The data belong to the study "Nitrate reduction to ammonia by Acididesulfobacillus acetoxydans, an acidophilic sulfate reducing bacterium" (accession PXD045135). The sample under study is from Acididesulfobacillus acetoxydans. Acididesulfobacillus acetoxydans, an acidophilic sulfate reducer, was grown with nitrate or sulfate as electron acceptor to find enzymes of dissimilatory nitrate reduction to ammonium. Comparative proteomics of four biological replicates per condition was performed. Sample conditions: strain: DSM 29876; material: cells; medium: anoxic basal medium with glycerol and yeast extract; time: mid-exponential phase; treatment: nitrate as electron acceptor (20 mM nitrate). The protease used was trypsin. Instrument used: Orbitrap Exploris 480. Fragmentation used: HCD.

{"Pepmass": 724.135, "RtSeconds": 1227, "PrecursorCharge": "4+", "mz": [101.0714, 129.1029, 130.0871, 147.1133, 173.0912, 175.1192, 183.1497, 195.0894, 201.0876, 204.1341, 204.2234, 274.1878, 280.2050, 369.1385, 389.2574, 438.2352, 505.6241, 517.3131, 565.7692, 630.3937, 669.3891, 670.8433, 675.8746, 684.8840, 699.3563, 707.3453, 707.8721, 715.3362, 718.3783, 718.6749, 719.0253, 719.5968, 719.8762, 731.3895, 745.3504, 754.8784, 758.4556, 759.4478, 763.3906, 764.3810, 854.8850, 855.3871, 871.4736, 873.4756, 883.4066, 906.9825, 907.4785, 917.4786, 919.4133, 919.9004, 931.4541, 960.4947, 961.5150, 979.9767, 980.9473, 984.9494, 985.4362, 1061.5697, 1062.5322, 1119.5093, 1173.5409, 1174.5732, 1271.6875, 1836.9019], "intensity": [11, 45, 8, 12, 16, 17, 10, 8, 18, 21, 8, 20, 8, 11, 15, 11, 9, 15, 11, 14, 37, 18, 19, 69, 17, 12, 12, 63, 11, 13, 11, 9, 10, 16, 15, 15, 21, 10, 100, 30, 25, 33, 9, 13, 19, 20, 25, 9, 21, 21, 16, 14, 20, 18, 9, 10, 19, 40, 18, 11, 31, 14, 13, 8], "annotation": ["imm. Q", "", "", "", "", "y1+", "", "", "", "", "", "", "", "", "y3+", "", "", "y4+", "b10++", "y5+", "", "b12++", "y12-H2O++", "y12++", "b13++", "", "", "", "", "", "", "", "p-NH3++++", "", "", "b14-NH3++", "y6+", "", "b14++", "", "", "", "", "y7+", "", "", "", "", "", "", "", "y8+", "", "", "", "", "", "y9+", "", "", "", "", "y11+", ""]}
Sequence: KLEGSDKPQM(ox)PIGQPPLTSDQIQTIR 0.99
Molecular formula: C124H209N35O42S
Monoisotopic mass: 2892.5015 Da
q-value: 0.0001
Observed mass: 2892.511 Da
Order not shown by the fragments: K1-M10, P11-I12, P16-L17, T24-I25